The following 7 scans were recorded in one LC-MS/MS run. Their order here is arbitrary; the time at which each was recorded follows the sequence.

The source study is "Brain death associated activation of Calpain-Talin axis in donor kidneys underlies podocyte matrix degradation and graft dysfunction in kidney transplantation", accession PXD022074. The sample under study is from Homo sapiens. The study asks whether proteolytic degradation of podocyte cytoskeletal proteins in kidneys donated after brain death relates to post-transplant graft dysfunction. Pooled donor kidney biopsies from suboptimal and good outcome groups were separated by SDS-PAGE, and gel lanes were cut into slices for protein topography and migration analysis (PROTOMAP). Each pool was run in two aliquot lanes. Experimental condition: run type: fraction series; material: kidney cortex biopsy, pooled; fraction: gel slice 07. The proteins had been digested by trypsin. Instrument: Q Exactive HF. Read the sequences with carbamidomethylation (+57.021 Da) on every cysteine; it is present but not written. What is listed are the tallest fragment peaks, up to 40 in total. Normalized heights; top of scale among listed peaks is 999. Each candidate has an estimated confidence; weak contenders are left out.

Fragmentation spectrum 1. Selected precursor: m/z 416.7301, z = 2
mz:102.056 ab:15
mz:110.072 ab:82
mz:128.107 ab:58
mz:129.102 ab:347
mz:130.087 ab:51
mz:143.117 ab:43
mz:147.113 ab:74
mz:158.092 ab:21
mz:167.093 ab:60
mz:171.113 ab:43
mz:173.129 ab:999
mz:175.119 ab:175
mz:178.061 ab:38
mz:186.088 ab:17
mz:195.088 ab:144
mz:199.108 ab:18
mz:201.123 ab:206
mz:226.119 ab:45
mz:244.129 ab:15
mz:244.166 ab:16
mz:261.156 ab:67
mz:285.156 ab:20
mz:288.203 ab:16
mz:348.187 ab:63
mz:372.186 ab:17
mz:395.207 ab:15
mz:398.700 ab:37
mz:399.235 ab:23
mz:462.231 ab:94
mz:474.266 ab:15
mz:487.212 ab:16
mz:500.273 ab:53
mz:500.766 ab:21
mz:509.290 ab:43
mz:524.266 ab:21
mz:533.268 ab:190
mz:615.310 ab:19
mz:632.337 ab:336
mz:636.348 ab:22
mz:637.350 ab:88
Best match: SIVANSNK
Match probability: 99%
Labelled peaks: y1-H2O+ = 129.10; y1-NH3+ = 130.09; int(VA-CO) = 143.12; y1+ = 147.11; int(AN-CO) = 158.09; int(VA) = 171.11; a2+ = 173.13; int(AN) = 186.09; b2+ = 201.12; y2-NH3+ = 244.13; y2+ = 261.16; int(VAN) = 285.16; y3+ = 348.19; int(VANS) = 372.19; y4+ = 462.23; y5+ = 533.27; y6-NH3+ = 615.31; y6+ = 632.34
tR = 21.6 min

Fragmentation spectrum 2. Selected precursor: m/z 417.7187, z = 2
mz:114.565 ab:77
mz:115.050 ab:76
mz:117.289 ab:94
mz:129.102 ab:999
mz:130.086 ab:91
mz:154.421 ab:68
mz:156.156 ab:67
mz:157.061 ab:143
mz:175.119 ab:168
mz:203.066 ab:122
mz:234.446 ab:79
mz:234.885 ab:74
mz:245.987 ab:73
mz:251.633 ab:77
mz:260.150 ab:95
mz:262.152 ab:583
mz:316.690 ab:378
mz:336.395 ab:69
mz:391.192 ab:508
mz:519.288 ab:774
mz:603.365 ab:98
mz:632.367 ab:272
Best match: SDIKESR
Match probability: 99%
Labelled peaks: y1+ = 175.12; b2+ = 203.07; y4-NH3++ = 251.63; y4++ = 260.15; y2+ = 262.15; y5++ = 316.69; y3+ = 391.19; y4+ = 519.29; y5+ = 632.37
tR = 18.6 min

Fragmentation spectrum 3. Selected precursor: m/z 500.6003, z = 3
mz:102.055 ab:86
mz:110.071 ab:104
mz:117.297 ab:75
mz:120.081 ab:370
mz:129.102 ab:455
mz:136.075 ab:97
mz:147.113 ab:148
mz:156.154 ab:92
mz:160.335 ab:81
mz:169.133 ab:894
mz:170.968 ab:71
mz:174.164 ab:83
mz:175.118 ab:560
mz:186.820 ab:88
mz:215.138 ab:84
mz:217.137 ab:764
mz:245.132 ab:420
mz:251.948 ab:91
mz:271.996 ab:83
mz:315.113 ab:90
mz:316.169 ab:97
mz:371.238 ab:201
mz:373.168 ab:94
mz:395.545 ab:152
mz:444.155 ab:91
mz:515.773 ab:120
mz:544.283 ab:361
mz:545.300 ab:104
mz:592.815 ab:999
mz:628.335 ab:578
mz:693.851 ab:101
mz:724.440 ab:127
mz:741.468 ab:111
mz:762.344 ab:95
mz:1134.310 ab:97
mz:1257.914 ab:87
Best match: LMAPGCEPLTVRR
Match probability: 99%
Labelled peaks: Imm-E = 102.06; y1+ = 175.12; int(LT) = 215.14; a2+ = 217.14; b2+ = 245.13; int(PGC) = 315.11; b3+ = 316.17; y6++ = 371.24; y10+++ = 395.55; int(PGCE) = 444.16; y8++ = 515.77; y9++ = 544.28; y10++ = 592.82; y11++ = 628.34; y12++ = 693.85; y6-NH3+ = 724.44; y6+ = 741.47
tR = 37.7 min

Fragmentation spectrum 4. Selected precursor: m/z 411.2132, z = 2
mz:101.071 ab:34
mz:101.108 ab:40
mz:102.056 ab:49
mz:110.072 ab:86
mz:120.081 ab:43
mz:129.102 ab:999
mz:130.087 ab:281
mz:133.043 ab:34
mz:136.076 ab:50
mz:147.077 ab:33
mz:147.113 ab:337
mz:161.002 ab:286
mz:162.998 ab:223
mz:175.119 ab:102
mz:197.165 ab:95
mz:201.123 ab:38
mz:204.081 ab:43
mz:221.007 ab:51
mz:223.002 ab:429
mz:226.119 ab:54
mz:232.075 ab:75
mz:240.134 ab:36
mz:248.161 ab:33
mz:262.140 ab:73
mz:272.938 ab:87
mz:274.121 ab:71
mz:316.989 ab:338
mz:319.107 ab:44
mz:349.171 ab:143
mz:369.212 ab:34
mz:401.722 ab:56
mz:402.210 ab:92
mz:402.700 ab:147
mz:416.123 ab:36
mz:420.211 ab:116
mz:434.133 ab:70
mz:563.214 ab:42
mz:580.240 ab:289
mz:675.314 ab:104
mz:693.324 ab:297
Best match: KLCASDK
Match probability: 99%
Labelled peaks: a1+ = 101.11; y1-H2O+ = 129.10; y1-NH3+ = 130.09; Imm-C(cam) = 133.04; y1+ = 147.11; y2+ = 262.14; int(CAS) = 319.11; y3+ = 349.17; parent-NH3++ = 402.70; y4+ = 420.21; int(CASD) = 434.13; y5-NH3+ = 563.21; y5+ = 580.24; b6+ = 675.31; y6+ = 693.32
tR = 19.0 min

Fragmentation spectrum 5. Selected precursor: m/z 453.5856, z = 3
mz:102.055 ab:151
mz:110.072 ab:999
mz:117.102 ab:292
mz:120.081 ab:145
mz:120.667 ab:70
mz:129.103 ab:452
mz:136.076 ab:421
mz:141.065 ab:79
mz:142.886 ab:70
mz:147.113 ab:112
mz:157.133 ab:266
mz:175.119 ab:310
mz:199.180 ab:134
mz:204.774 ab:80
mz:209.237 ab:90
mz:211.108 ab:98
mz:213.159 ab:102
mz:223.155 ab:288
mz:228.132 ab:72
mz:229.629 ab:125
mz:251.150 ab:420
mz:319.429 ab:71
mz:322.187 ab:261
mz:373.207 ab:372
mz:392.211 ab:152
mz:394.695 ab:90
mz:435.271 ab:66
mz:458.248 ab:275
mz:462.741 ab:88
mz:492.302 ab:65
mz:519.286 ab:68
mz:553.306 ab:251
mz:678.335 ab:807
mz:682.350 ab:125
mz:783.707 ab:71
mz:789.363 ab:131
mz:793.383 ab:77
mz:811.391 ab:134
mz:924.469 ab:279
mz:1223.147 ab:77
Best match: ALHLLEEYRSK
Match probability: 99%
Labelled peaks: Imm-E = 102.06; Imm-H = 110.07; y1-H2O+ = 129.10; Imm-Y = 136.08; y1+ = 147.11; a2+ = 157.13; b3+ = 322.19; y9+++ = 392.21; b4+ = 435.27; y7++ = 462.74; y8++ = 519.29; y4+ = 553.31; y5+ = 682.35; y6-H2O+ = 793.38; y6+ = 811.39; y7+ = 924.47
tR = 37.6 min

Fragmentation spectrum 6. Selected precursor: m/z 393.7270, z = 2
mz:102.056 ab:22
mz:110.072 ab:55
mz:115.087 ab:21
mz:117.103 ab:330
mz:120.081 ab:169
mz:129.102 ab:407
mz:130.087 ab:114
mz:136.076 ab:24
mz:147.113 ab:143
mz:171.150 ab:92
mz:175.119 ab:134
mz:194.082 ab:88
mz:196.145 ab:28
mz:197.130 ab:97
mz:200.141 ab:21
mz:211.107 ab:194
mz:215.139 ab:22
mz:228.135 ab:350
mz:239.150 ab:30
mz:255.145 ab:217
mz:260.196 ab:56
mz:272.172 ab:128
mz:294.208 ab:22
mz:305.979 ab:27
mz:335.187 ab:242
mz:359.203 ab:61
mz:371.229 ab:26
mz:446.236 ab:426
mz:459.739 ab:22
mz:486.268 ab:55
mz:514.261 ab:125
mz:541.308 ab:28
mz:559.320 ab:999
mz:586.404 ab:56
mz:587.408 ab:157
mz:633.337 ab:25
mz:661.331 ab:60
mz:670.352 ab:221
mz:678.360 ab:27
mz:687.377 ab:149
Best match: VQLSSPR
Match probability: 99%
Labelled peaks: y1+ = 175.12; a2+ = 200.14; b2-NH3+ = 211.11; b2+ = 228.14; y2-NH3+ = 255.15; y2+ = 272.17; y6-H2O++ = 335.19; y3+ = 359.20; y4+ = 446.24; y5-H2O+ = 541.31; y5+ = 559.32; y6-NH3+ = 670.35; y6+ = 687.38
tR = 26.4 min

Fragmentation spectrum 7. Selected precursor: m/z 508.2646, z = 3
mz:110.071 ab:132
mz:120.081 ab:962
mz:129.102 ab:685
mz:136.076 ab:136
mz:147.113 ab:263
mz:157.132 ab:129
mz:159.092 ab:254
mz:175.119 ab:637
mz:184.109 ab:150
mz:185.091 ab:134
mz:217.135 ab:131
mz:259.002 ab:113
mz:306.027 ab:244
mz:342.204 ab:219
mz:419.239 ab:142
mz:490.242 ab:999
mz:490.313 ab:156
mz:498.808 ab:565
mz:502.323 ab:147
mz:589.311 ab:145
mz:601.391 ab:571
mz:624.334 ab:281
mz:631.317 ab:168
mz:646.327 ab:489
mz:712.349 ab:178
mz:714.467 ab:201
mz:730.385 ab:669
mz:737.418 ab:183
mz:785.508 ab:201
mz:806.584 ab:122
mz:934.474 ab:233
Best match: VYRVPDFGVWER
Match probability: 99%
Labelled peaks: Imm-F = 120.08; Imm-Y = 136.08; Imm-W = 159.09; y1+ = 175.12; b3+ = 419.24; y3+ = 490.24; y4+ = 589.31; y5+ = 646.33; y11++ = 712.35; b6+ = 730.39; b8+ = 934.47
tR = 53.0 min